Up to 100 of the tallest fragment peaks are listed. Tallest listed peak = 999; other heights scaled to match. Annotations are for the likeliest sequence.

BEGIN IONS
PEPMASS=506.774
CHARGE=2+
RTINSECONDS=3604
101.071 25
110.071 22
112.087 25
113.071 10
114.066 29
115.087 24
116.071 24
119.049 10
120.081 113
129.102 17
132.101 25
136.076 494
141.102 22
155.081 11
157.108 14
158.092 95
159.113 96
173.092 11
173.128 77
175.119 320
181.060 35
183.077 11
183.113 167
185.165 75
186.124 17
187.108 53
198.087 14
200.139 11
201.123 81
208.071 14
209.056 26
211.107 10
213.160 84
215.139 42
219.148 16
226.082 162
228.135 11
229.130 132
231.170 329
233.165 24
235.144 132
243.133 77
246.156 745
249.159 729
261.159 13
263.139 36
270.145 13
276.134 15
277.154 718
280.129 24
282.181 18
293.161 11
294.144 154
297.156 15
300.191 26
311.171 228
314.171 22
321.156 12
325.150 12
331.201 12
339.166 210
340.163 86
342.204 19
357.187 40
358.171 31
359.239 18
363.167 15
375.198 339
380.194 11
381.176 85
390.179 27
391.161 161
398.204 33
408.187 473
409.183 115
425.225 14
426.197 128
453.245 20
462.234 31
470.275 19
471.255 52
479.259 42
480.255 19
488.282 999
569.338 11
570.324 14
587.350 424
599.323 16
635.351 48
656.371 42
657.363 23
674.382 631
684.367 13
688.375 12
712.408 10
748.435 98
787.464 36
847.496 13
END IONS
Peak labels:
175.119,y_1
246.156,y_2
375.198,y_3
488.282,y_4
587.350,y_5
674.382,y_6
787.464,y_7
226.082,b_2
339.166,b_3
426.197,b_4
157.108,y_1-H2O
158.092,y_1-NH3
229.130,y_2-NH3
357.187,y_3-H2O
358.171,y_3-NH3
470.275,y_4-H2O
471.255,y_4-NH3
569.338,y_5-H2O
570.324,y_5-NH3
656.371,y_6-H2O
208.071,b_2-H2O
209.056,b_2-NH3
321.156,b_3-H2O
408.187,b_4-H2O
198.087,a_2
311.171,a_3
398.204,a_4
159.113,SV-CO internal
173.128,LS-CO internal
183.113,LS-H2O internal
185.165,VL-CO internal
187.108,SV internal
200.139,NL-CO internal
201.123,LS internal
213.160,VL internal
215.139,LE-CO internal
228.135,NL internal
243.133,LE internal
282.181,LSV-H2O internal
300.191,LSV internal
314.171,LEA internal
342.204,VLE internal
101.071,immonium Q
112.087,immonium R-NH3
Suggested sequence: [Gln->pyro-Glu]-QNLSVLEAR (0.99)
PTMs: cyclisation to pyroglutamate on the N-terminus
Chemical formula: C43H73N13O15
Backbone bonds with an ion: 7 of 8
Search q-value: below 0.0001
Source protein: Aluminum tubes, isoform G (alt, Q960Y8)
Stretches of unproven order: Q1-N2

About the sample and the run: Species sampled: Drosophila melanogaster. Enzymatic digestion was performed using trypsin. Instrument and fragmentation method: Q Exactive, HCD.